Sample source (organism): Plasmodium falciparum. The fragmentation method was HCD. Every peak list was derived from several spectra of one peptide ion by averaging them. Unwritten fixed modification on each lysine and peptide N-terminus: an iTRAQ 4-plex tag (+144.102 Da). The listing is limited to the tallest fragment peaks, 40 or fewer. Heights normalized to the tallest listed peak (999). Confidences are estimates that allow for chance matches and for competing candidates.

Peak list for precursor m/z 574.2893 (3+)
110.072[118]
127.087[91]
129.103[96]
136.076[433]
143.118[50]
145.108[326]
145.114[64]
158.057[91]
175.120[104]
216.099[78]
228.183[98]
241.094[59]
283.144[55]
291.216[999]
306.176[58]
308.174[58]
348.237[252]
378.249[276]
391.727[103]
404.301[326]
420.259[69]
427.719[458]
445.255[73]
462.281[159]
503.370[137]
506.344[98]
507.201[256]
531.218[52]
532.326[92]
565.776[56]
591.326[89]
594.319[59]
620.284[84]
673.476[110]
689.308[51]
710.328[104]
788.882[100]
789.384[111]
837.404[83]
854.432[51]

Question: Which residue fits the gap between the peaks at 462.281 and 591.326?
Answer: The spacing of 129.045 matches glutamate (E), whose residue mass is 129.043.

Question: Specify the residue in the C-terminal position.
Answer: Lysine, written K.

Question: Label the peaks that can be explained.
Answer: y1 291.216 | y2 348.237 | y3 462.281 | y4 591.326 | b1 308.174 | b3++ 306.176 | b5 854.432 | b5++ 427.719 | b7++ 565.776 | y3-NH3 445.255 | b3-NH3 594.319 | b5-NH3 837.404 | Imm-Y 136.076 | cleaved tag 145.108

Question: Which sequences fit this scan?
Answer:
- YFRQDFEENGK | very high, 99%

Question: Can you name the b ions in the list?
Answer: b1, b3, b5 and b7.

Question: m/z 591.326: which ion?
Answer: The ion y4 accounts for m/z 591.326: the last 4 residues (ENGK), charge 1+.

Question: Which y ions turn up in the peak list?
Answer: y1, y2, y3 and y4.